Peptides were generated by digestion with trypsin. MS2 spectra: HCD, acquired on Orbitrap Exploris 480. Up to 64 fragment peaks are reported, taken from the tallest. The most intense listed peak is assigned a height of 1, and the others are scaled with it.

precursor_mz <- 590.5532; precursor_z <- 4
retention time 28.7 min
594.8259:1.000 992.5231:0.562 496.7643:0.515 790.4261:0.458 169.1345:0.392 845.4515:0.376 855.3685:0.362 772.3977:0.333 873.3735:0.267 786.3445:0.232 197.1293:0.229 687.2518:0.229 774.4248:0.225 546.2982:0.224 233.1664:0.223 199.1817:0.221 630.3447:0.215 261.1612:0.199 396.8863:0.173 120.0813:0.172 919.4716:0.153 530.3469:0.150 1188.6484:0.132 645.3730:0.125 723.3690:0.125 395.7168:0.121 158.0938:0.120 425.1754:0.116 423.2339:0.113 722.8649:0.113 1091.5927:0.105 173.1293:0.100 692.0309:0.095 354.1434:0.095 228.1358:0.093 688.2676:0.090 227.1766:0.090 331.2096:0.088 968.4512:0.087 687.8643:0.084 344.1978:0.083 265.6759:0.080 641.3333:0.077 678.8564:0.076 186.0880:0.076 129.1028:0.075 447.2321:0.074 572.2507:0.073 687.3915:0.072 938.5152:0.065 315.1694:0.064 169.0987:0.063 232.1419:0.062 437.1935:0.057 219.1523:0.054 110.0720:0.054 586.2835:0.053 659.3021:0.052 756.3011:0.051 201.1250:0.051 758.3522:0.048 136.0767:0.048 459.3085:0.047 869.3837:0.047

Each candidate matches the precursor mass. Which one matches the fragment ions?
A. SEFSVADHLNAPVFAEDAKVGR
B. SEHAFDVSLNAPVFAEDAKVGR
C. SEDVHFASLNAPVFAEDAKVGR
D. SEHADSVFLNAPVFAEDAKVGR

Option B: SEHAFDVSLNAPVFAEDAKVGR.

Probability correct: 0.99
Ion assignments: [(594.8259, "y11++"), (992.5231, "y9"), (496.7643, "y9++"), (169.1345, "internal PV-CO"), (845.4515, "y8"), (855.3685, "b8-H2O"), (873.3735, "b8"), (786.3445, "b7"), (197.1293, "internal PV"), (774.4248, "y7"), (546.2982, "y10++"), (630.3447, "y12++"), (396.8863, "y11+++"), (120.0813, "immonium F"), (530.3469, "y5"), (1188.6484, "y11"), (645.3730, "y6"), (158.0938, "y1-NH3"), (425.1754, "b4"), (423.2339, "y8++"), (1091.5927, "y10"), (173.1293, "internal SL-CO"), (354.1434, "b3"), (228.1358, "internal LN"), (331.2096, "y3"), (968.4512, "b9-H2O"), (344.1978, "internal PVF"), (265.6759, "y5++"), (678.8564, "y13-NH3++"), (186.0880, "internal NA"), (572.2507, "b5"), (315.1694, "internal SLN"), (169.0987, "internal AP"), (232.1419, "y2"), (437.1935, "b8++"), (110.0720, "immonium H"), (586.2835, "b11++"), (201.1250, "internal SL"), (758.3522, "a7"), (459.3085, "y4")]